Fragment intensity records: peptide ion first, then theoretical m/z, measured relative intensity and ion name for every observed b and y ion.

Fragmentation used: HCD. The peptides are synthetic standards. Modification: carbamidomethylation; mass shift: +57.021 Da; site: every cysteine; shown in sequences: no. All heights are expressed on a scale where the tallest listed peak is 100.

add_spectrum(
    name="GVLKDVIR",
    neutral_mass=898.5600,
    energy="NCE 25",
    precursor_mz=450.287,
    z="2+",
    ms2=[
    (157.097, 22, "b2"),
    (175.119, 13, "y1"),
    (270.181, 9, "b3"),
    (288.203, 3, "y2"),
    (315.700, 20, "y5++"),
    (363.231, 1, "b7++"),
    (372.242, 100, "y6++"),
    (387.271, 18, "y3"),
    (398.276, 1, "b4"),
    (421.777, 8, "y7++"),
    (502.298, 63, "y4"),
    (513.303, 8, "b5"),
    (612.372, 3, "b6"),
    (630.393, 54, "y5"),
    (725.456, 4, "b7"),
    (743.477, 37, "y6")
]
)

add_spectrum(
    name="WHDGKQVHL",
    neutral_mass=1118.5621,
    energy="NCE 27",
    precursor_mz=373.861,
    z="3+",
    ms2=[
    (132.102, 70, "y1"),
    (269.161, 89, "y2"),
    (324.146, 41, "b2"),
    (341.206, 42, "y6++"),
    (368.229, 20, "y3"),
    (398.719, 19, "y7++"),
    (439.172, 19, "b3"),
    (467.249, 100, "y8++"),
    (494.741, 10, "b8++"),
    (496.194, 16, "b4"),
    (496.288, 25, "y4"),
    (681.404, 11, "y6"),
    (796.431, 17, "y7")
]
)

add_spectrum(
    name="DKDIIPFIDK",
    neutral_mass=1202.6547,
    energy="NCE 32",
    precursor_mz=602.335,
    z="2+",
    ms2=[
    (147.113, 10, "y1"),
    (244.129, 21, "b2"),
    (262.140, 23, "y2"),
    (341.692, 1, "b6++"),
    (359.156, 29, "b3"),
    (375.224, 14, "y3"),
    (472.240, 20, "b4"),
    (522.292, 5, "y4"),
    (544.821, 10, "y9++"),
    (585.324, 11, "b5"),
    (619.345, 100, "y5"),
    (682.377, 1, "b6"),
    (732.429, 29, "y6"),
    (829.445, 4, "b7"),
    (845.513, 15, "y7"),
    (942.529, 2, "b8"),
    (960.540, 37, "y8"),
    (1057.556, 1, "b9")
]
)

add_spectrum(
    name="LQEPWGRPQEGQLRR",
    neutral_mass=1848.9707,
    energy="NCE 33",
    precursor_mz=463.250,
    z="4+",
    ms2=[
    (175.119, 15, "y1"),
    (242.150, 16, "b2"),
    (286.685, 1, "y4++"),
    (315.196, 14, "y5++"),
    (328.518, 1, "y8+++"),
    (331.220, 1, "y2"),
    (371.193, 3, "b3"),
    (379.717, 1, "y6++"),
    (380.551, 1, "y9+++"),
    (399.558, 5, "y10+++"),
    (434.227, 1, "b7++"),
    (443.746, 1, "y7++"),
    (444.304, 1, "y3"),
    (461.585, 9, "y11+++"),
    (492.273, 11, "y8++"),
    (493.936, 100, "y12+++"),
    (536.950, 19, "y13+++"),
    (559.294, 1, "b14+++"),
    (570.323, 1, "y9++"),
    (579.636, 6, "y14+++"),
    (598.834, 8, "y10++"),
    (629.384, 1, "y5"),
    (691.874, 12, "y11++"),
    (740.400, 15, "y12++"),
    (758.427, 1, "y6"),
    (804.921, 1, "y13++"),
    (983.538, 1, "y8")
]
)

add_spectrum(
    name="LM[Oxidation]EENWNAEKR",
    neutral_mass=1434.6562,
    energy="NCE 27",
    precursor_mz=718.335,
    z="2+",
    ms2=[
    (175.119, 27, "y1"),
    (261.127, 48, "b2"),
    (303.214, 39, "y2"),
    (390.169, 23, "b3"),
    (432.257, 14, "y3"),
    (459.233, 4, "y7++"),
    (503.294, 16, "y4"),
    (519.212, 15, "b4"),
    (523.754, 8, "y8++"),
    (588.276, 37, "y9++"),
    (617.337, 38, "y5"),
    (633.255, 7, "b5"),
    (661.793, 64, "y10++"),
    (803.416, 34, "y6"),
    (819.334, 6, "b6"),
    (917.459, 48, "y7"),
    (933.377, 3, "b7"),
    (1004.414, 4, "b8"),
    (1046.501, 33, "y8"),
    (1133.457, 6, "b9"),
    (1175.544, 100, "y9"),
    (1261.552, 2, "b10")
]
)

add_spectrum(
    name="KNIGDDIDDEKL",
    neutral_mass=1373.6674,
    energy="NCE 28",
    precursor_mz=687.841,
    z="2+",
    ms2=[
    (132.102, 7, "y1"),
    (243.145, 26, "b2"),
    (260.197, 83, "y2"),
    (356.229, 44, "b3"),
    (389.239, 77, "y3"),
    (413.251, 8, "b4"),
    (436.211, 2, "b8++"),
    (493.725, 3, "b9++"),
    (504.266, 34, "y4"),
    (528.278, 29, "b5"),
    (558.246, 2, "b10++"),
    (566.772, 2, "y10++"),
    (619.293, 22, "y5"),
    (622.294, 19, "b11++"),
    (623.794, 2, "y11++"),
    (643.305, 38, "b6"),
    (732.377, 22, "y6"),
    (756.389, 26, "b7"),
    (847.404, 18, "y7"),
    (871.416, 34, "b8"),
    (962.431, 9, "y8"),
    (986.443, 79, "b9"),
    (1019.453, 60, "y9"),
    (1115.485, 100, "b10"),
    (1132.537, 42, "y10"),
    (1243.580, 5, "b11"),
    (1246.580, 44, "y11")
]
)

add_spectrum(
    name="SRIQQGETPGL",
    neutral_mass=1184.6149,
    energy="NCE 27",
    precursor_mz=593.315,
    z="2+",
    ms2=[
    (132.102, 1, "y1"),
    (189.123, 1, "y2"),
    (244.140, 1, "b2"),
    (286.176, 100, "y3"),
    (335.685, 1, "b6++"),
    (357.224, 1, "b3"),
    (387.224, 11, "y4"),
    (400.206, 1, "b7++"),
    (450.730, 4, "b8++"),
    (485.283, 5, "b4"),
    (499.257, 1, "b9++"),
    (527.767, 2, "b10++"),
    (573.288, 1, "y6"),
    (613.342, 6, "b5"),
    (670.363, 2, "b6"),
    (701.346, 1, "y7"),
    (799.406, 17, "b7"),
    (829.405, 1, "y8"),
    (900.453, 75, "b8"),
    (942.489, 1, "y9"),
    (1054.528, 3, "b10")
]
)

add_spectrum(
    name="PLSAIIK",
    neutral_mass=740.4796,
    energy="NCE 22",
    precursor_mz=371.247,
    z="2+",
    ms2=[
    (147.113, 22, "y1"),
    (211.144, 28, "b2"),
    (260.197, 19, "y2"),
    (298.176, 6, "b3"),
    (322.721, 1, "y6++"),
    (369.213, 17, "b4"),
    (373.281, 3, "y3"),
    (444.318, 5, "y4"),
    (482.297, 26, "b5"),
    (531.350, 100, "y5"),
    (595.381, 6, "b6"),
    (644.434, 51, "y6")
]
)

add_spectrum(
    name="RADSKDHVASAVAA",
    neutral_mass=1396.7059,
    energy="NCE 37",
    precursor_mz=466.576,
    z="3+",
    ms2=[
    (161.092, 92, "y2"),
    (228.146, 3, "b2"),
    (337.167, 2, "b6++"),
    (343.172, 31, "b3"),
    (405.696, 33, "b7++"),
    (430.204, 3, "b4"),
    (455.230, 43, "b8++"),
    (490.749, 45, "b9++"),
    (534.265, 44, "b10++"),
    (558.299, 4, "b5"),
    (569.784, 100, "b11++"),
    (619.318, 16, "b12++"),
    (654.836, 2, "b13++"),
    (673.326, 13, "b6"),
    (810.385, 8, "b7"),
    (909.454, 4, "b8"),
    (980.491, 3, "b9"),
    (1138.560, 2, "b11")
]
)

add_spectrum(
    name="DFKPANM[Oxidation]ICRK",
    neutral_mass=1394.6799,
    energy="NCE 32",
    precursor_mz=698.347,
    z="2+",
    ms2=[
    (147.113, 11, "y1"),
    (263.103, 3, "b2"),
    (303.214, 2, "y2"),
    (391.198, 2, "b3"),
    (454.726, 2, "y7++"),
    (463.245, 3, "y3"),
    (488.250, 2, "b4"),
    (503.252, 33, "y8++"),
    (559.287, 3, "b5"),
    (567.300, 26, "y9++"),
    (625.294, 2, "b10++"),
    (640.834, 15, "y10++"),
    (837.407, 5, "y6"),
    (908.444, 6, "y7"),
    (1005.497, 100, "y8"),
    (1133.592, 3, "y9")
]
)